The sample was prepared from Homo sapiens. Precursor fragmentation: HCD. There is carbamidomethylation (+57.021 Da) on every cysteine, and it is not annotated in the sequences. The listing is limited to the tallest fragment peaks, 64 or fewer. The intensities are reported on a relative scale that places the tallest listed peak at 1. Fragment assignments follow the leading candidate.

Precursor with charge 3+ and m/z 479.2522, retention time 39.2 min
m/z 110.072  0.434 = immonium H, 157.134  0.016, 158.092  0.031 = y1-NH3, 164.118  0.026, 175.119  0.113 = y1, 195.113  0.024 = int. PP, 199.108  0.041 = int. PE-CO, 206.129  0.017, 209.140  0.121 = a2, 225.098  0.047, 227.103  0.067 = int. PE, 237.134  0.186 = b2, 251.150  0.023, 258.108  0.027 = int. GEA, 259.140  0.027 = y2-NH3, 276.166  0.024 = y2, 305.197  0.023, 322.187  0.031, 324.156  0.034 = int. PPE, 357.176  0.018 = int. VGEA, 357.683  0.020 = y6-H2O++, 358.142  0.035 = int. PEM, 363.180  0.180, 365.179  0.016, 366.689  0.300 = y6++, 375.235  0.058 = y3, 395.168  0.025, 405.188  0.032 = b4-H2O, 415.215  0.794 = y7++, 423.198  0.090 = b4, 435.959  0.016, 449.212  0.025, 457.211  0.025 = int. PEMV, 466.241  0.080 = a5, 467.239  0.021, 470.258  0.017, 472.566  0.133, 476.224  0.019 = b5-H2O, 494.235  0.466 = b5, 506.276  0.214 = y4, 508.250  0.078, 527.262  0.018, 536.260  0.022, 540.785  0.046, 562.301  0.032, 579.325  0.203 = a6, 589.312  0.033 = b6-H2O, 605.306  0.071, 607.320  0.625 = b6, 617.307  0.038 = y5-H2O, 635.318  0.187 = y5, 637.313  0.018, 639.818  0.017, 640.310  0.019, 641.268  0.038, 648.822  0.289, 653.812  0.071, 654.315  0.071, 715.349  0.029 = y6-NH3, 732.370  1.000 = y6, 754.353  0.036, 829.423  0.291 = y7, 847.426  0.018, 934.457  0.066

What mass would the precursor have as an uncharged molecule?
It is 1434.735 Da, since (m/z − 1.00728) × 3 gives that value.

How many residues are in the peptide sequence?
13 amino acid residues.

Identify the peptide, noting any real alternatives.
1. HVGEALPPEMVTR: high, 99%